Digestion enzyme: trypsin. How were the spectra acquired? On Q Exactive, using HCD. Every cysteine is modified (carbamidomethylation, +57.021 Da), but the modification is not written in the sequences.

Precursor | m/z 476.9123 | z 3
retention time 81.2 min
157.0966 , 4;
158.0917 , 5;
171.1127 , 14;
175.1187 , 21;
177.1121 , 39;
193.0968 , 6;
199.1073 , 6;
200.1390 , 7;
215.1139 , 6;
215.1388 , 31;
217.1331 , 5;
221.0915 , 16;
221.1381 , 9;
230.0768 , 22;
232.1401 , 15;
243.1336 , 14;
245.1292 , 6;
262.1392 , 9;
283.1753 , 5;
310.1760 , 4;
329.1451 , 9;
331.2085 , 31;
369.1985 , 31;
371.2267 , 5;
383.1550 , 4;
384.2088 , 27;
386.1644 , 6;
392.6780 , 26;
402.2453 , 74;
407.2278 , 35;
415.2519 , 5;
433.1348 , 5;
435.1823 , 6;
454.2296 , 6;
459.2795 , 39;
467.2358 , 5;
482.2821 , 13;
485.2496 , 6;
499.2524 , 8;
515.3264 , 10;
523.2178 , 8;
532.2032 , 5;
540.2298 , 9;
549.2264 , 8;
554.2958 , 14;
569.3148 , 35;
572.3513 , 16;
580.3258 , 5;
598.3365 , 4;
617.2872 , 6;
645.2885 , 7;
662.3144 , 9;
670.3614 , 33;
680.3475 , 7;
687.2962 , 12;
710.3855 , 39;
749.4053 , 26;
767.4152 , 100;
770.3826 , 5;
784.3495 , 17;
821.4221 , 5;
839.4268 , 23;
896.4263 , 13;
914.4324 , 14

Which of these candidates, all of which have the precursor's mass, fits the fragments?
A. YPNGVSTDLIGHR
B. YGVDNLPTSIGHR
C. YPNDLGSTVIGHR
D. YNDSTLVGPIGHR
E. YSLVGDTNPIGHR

Option B: YGVDNLPTSIGHR. b and y ions matched in the spectrum: 4 for A, 11 for B, 3 for C, 3 for D and 3 for E.

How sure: secure
Interpreted peaks:
mz,ion
158.0917,y1-NH3
175.1187,y1
193.0968,a2
221.0915,b2
329.1451,internal VDN
369.1985,y3
384.2088,y7²⁺
386.1644,internal GVDN
435.1823,b4
482.2821,y4
532.2032,b5-NH3
549.2264,b5
569.3148,y5
645.2885,b6-NH3
662.3144,b6
670.3614,y6
749.4053,y7-H2O
767.4152,y7